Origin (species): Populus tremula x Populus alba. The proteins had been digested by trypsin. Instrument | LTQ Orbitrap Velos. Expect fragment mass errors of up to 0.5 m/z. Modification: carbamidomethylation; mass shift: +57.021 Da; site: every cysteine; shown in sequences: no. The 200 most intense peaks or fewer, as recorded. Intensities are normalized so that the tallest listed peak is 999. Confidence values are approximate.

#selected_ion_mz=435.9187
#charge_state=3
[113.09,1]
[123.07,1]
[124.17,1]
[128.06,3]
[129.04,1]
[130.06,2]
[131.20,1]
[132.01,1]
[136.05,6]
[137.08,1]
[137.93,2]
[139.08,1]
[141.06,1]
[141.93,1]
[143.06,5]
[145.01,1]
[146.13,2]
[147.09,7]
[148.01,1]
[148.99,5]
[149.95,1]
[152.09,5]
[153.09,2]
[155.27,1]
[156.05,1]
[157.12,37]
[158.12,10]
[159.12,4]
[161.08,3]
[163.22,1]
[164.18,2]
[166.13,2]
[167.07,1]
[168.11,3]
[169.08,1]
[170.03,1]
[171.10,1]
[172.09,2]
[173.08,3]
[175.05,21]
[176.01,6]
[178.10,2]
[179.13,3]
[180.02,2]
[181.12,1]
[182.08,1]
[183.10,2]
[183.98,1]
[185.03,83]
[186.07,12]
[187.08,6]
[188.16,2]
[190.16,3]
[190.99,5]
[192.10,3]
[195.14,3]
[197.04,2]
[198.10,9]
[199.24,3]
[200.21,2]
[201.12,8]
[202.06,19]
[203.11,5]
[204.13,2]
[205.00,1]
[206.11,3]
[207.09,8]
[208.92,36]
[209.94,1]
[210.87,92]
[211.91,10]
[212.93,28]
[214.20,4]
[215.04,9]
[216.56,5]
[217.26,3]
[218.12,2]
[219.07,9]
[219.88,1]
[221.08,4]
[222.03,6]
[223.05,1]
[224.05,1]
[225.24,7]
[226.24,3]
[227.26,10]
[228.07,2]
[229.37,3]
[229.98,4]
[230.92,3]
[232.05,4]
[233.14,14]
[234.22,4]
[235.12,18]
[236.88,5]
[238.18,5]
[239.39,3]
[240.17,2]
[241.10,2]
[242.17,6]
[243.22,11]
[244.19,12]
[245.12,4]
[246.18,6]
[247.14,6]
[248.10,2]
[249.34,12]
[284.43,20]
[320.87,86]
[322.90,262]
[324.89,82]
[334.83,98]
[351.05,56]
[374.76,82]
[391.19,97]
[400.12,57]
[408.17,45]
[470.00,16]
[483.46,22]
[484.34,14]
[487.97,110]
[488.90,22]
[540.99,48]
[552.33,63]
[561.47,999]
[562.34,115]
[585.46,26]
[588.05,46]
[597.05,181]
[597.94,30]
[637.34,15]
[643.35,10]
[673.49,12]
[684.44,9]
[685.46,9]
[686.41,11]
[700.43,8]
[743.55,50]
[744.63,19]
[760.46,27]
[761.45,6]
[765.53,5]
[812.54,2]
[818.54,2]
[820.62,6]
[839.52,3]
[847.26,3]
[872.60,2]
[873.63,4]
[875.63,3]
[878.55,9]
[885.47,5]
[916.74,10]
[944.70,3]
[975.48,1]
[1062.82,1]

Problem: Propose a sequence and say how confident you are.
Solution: LAFTISDSVKPK
ID confidence: 0.99

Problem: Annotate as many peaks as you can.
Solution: y10^2+ 561.47; y11^2+ 597.05; y9^2+ 487.97; b2 185.03; b7^2+ or y10^3+ 374.76; y10-18^2+ 552.33; y11-18^2+ 588.05; a2 157.12; y7 760.46; y7 isotope 761.45

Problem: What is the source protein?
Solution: Uncharacterized protein (D5086_016272, A0ACC4BUA3), residues 2418 to 2429; the same sequence is also encoded elsewhere (other genes: 1).

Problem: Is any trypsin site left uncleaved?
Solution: None present.

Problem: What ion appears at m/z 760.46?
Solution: The ion y7 gives the peak at m/z 760.46; it corresponds to the last 7 residues (SDSVKPK), charge 1+.